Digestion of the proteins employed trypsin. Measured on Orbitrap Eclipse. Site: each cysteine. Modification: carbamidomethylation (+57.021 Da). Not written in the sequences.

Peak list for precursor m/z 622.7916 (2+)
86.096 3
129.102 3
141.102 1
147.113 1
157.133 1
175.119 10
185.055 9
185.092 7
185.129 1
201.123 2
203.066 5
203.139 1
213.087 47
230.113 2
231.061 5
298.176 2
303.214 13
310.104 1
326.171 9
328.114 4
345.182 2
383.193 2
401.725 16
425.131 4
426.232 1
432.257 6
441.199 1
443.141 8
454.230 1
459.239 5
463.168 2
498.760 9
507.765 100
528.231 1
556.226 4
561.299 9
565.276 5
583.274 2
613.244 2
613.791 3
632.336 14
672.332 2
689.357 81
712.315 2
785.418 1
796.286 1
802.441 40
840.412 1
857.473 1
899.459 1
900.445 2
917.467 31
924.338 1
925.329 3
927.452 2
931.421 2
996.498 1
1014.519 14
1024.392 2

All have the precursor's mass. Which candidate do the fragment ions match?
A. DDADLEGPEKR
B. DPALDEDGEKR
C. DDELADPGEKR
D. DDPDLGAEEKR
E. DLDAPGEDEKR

Select D (DDPDLGAEEKR).

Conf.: confident
Peak assignments:
175.119: y1
303.214: y2
432.257: y3
561.299: y4
632.336: y5
689.357: y6
345.182: y6²⁺
802.441: y7
401.725: y7²⁺
917.467: y8
459.239: y8²⁺
1014.519: y9
507.765: y9²⁺
565.276: y10²⁺
231.061: b2
328.114: b3
443.141: b4
556.226: b5
613.244: b6
672.332: y6-NH3
785.418: y7-NH3
899.459: y8-H2O
900.445: y8-NH3
498.760: y9-H2O²⁺
310.104: b3-H2O
425.131: b4-H2O
203.066: a2
528.231: a5
613.791: p-H2O²⁺
185.092: internal DP-CO
213.087: internal DP
326.171: internal PDL
383.193: internal PDLG
441.199: internal DPDL
454.230: internal PDLGA
583.274: internal PDLGAE
86.096: imm. L/I